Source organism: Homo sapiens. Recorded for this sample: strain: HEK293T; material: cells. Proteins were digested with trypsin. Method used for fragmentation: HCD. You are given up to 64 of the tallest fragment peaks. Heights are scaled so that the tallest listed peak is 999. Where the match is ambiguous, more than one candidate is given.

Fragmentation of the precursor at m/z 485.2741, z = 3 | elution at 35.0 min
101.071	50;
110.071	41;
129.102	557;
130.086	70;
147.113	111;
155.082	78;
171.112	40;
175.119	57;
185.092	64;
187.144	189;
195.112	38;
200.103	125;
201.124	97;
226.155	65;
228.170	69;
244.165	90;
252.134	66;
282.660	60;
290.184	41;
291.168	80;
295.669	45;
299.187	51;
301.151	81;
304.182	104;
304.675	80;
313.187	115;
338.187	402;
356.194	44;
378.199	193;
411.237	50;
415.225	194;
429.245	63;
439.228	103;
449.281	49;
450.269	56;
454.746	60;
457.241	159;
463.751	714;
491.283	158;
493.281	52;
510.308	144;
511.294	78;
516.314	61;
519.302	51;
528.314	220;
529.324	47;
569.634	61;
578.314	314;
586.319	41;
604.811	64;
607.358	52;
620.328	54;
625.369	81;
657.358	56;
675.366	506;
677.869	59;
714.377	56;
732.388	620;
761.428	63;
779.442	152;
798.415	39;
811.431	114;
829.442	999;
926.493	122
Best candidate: VKAQTPPGPSLSGSK (prob. 99%)
Modified residues: none
Formula: C63H108N18O21
Calculated mass: 1452.7936 Da
Explained intensity: 82%
Source protein: Serine/arginine repetitive matrix protein 2 (SRRM2, Q9UQ35)
Measured neutral mass: 1452.800 Da
Labelled peaks: Imm-Q at 101.071, y(1)-H2O at 129.102, y(1)-NH3 at 130.086, y(1) at 147.113, int(PG) at 155.082, int(PS) at 185.092, int(PP) at 195.112, int(AQ) at 200.103, int(SL) at 201.124, b(2) at 228.170, int(PPG) at 252.134, y(3) at 291.168, int(AQT) at 301.151, b(6)-H2O^2+ at 304.182, b(6)-NH3^2+ at 304.675, b(6)^2+ at 313.187, y(7)^2+ at 338.187, y(4) at 378.199, y(9)^2+ at 415.225, int(KAQT) at 429.245, y(10)-H2O^2+ at 454.746, y(10)^2+ at 463.751, y(5) at 491.283, b(5)-H2O at 510.308, b(5) at 528.314, y(6) at 578.314, y(13)-H2O^2+ at 604.811, b(6)-H2O at 607.358, b(6) at 625.369, y(7)-H2O at 657.358, y(7) at 675.366, y(14)^2+ at 677.869, y(8)-H2O at 714.377, y(8) at 732.388, b(8)-H2O at 761.428, b(8) at 779.442, y(9)-H2O at 811.431, y(9) at 829.442, y(10) at 926.493